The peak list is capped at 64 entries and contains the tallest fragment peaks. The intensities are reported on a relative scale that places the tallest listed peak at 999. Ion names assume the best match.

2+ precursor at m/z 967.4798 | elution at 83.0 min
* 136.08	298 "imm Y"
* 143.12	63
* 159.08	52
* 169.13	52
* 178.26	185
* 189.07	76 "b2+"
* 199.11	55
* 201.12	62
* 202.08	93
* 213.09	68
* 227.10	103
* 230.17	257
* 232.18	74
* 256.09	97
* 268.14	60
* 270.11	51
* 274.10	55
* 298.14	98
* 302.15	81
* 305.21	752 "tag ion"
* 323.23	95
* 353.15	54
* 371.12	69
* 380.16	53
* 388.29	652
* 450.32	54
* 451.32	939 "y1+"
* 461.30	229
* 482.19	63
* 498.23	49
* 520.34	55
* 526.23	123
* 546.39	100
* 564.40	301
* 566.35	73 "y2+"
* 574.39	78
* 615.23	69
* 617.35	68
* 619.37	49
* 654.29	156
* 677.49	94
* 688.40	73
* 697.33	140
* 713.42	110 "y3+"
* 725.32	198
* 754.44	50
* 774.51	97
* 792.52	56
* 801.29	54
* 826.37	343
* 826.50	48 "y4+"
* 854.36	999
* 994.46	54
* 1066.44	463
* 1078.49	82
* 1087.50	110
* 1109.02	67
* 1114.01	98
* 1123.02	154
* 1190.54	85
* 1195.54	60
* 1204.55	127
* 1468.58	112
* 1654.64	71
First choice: MGAPEAGMAEYLFDK[TMTpro] 0.60; alternatively another sequence or form 0.40
Measured neutral mass: 1932.945 Da

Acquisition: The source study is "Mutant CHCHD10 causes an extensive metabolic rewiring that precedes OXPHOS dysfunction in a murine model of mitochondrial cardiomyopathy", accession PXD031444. Sample from Mus musculus. Heart tissue was minced, homogenized and lysed in 9 M urea, 50 mM Tris pH 8 with phosphatase and protease inhibitors. LC-MS/MS was run on an Orbitrap Fusion Lumos. Sample details: material: heart. The digesting enzyme was trypsin. The measurements used Orbitrap Fusion Lumos as the mass spectrometer and HCD for fragmentation.